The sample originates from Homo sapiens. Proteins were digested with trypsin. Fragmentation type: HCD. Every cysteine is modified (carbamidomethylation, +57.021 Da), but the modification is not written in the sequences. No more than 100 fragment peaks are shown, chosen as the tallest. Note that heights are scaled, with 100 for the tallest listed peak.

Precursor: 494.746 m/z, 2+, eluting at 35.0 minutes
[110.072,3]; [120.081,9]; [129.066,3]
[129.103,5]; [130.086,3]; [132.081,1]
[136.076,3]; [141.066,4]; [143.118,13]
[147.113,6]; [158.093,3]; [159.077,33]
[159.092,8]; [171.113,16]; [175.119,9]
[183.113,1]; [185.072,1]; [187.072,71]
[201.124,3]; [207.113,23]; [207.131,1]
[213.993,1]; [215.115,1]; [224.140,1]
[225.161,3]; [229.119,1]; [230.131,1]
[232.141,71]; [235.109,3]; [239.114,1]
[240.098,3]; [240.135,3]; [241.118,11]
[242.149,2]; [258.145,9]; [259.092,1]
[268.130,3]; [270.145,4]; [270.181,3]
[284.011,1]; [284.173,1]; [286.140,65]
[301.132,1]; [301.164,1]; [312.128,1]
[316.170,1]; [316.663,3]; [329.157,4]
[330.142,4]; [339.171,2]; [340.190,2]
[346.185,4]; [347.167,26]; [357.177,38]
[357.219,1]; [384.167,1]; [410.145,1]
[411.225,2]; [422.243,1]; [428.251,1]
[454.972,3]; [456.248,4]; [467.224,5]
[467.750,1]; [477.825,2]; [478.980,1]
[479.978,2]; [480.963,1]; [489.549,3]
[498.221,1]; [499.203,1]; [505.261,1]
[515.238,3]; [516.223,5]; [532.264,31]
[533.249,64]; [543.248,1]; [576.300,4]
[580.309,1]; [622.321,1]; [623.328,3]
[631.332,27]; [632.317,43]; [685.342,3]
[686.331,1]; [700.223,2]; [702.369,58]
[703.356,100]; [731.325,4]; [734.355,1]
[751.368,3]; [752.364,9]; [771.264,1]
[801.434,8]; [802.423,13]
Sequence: DAVAVWN(deam)GR (prob. 99%)
PTMs: deamidation on N7
Cleavages seen: 7 of 8
Protein match: Intraflagellar transport protein 140 homolog (IFT140, Q96RY7)
Protein positions: 454-462
Order not shown by the fragments: D1-A2
Peak annotations: 143.118 [internal AV-CO], 158.093 [y(1)-NH3], 159.077 [a(2)], 159.092 [imm(W)], 171.113 [internal AV], 175.119 [y(1)], 187.072 [b(2)], 215.115 [y(2)-NH3], 232.141 [y(2)], 242.149 [internal AVA], 258.145 [a(3)], 268.130 [b(3)-H2O], 270.181 [internal VAV], 286.140 [b(3)], 316.663 [y(5)^2], 329.157 [y(3)-H2O], 330.142 [y(3)-NH3], 339.171 [b(4)-H2O], 347.167 [y(3)], 357.177 [b(4)], 428.251 [a(5)], 456.248 [b(5)], 515.238 [y(4)-H2O], 516.223 [y(4)-NH3], 533.249 [y(4)], 632.317 [y(5)], 686.331 [y(6)-NH3], 703.356 [y(6)], 802.423 [y(7)]